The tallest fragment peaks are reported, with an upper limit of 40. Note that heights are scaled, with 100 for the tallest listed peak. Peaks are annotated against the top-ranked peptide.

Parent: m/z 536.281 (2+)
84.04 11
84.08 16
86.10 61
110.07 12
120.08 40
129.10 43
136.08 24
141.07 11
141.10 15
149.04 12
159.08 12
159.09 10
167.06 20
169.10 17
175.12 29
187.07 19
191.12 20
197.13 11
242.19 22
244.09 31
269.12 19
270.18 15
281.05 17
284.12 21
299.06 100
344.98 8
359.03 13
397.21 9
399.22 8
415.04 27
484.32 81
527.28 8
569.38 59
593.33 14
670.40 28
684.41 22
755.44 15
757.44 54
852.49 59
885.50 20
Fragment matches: immonium L/I at 86.10 | a2 at 159.08 | immonium W at 159.09 | y1 at 175.12 | b2 at 187.07 | b3 at 244.09 | y4 at 484.32 | parent-18(2+) at 527.28 | y5 at 670.40 | y6 at 757.44 | y8 at 885.50
Possible sequences:
1. ADGASWPVLR (confidence 99%)
Modified residues: none
Elemental formula: C48H74N14O14
Theoretical neutral mass: 1070.5509 Da
Explained intensity: 34%
Cleavages seen: 6 of 9
Order taken from the database: A1-D2, P7-L9

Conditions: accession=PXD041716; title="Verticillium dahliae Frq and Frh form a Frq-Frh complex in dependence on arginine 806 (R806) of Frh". The sample was taken from Verticillium dahliae JR2. Conditions of this sample: strain: JR2; material: mycelium; medium: simulated xylem medium; time: 2 days; extract: GFP pull-down eluate. For digestion, trypsin was used. The mass spectrometer was Q Exactive HF. Fragments with a clear isotope pattern were recalculated as singly charged ions.